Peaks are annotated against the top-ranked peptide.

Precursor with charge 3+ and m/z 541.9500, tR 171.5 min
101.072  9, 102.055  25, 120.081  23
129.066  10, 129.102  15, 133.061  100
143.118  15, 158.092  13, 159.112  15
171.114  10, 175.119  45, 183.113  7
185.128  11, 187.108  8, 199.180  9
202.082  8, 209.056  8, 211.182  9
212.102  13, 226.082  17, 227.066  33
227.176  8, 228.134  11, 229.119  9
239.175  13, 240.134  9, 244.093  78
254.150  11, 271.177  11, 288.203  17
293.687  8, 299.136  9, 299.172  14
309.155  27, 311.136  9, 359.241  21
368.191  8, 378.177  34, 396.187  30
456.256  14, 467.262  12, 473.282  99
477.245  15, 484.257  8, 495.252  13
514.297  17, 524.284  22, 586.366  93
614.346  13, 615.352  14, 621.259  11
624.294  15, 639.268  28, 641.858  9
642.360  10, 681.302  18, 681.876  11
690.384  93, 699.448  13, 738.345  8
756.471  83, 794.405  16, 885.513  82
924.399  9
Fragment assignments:
imm(Q): 101.07
imm(E): 102.06
int GL-CO: 143.12
y1-NH3: 158.09
int SV-CO: 159.11
int GL: 171.11
y1: 175.12
int AL: 185.13
int SV: 187.11
int LL-CO: 199.18
int NS: 202.08
int PN: 212.10
b2-H2O: 226.08
b2-NH3: 227.07
int LL: 227.18
int LN: 228.13
int VE: 229.12
b2: 244.09
y2-NH3: 271.18
y2: 288.20
y5²⁺: 293.69
int PNS: 299.14
int LNA: 299.17
int PPN: 309.16
y3: 359.24
int PPNS: 396.19
y4-NH3: 456.26
y4: 473.28
int PPNSV: 495.25
y5: 586.37
b6-H2O: 621.26
int PPNSVE: 624.29
b6: 639.27
y12²⁺: 641.86
y12²⁺ M+1: 642.36
y13-NH3²⁺: 681.88
y13²⁺: 690.38
y6: 699.45
b7: 738.35
y7: 756.47
y8: 885.51
b9: 924.40
Putative IDs:
1) DQPPNSVEGLLNALR at M+1 | good
Mods: none
Monoisotopic mass: 1621.8424 Da
Bonds covered: 11 of 14
Taxon: Homo sapiens
Precursor neutral mass: 1622.828 Da (M+1 peak)

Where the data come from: The sample material stems from Homo sapiens. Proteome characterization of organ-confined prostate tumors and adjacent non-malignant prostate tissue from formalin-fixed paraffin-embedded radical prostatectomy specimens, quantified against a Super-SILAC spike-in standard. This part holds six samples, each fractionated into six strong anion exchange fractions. Sample details: material: prostate tissue, FFPE radical prostatectomy; method: Super-SILAC spike-in standard, Q Exactive; extract: whole cell protein extract, FASP digest, SAX fractionation. Proteolysis: trypsin. Fragment ions were generated by HCD.